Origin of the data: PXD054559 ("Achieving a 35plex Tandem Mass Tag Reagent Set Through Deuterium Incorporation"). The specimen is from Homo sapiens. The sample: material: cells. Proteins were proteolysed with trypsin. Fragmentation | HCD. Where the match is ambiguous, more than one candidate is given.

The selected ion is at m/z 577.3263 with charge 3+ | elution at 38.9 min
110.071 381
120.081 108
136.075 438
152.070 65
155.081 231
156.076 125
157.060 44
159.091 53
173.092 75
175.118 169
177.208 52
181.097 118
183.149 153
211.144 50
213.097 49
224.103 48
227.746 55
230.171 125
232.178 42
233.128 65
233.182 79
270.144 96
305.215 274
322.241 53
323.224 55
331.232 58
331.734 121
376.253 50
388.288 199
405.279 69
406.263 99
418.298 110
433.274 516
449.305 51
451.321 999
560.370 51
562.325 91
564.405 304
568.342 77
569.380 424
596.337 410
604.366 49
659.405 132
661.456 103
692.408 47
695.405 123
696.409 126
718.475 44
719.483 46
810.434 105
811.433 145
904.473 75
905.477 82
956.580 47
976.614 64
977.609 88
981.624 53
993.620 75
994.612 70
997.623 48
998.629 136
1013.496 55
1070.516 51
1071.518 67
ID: (+304.21)-QYVDSDGPLK(+304.21), confident, 99%
Formula: C65[13C]14H126N14[15N]4O24 | Theoretical neutral mass: 1728.9543 Da | Explained intensity: 42% | Bonds covered: 8 of 9 | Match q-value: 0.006 | Protein match: TAF5-like RNA polymerase II p300/CBP-associated factor-associated factor 65 kDa subunit 5L (TAF5L, O75529) | Species: Homo sapiens | Precursor neutral mass: 1728.957 Da | Residues the ladder does not order: S5-D6
Labelled peaks:
imm(Y)	136.075
intact tag	305.215
y_3²⁺	331.232
a_1	405.279
b_1	433.274
y_1	451.321
y_2	564.405
a_2	568.342
b_2	596.337
y_3	661.456
b_3	695.405
y_4	718.475
b_4	810.434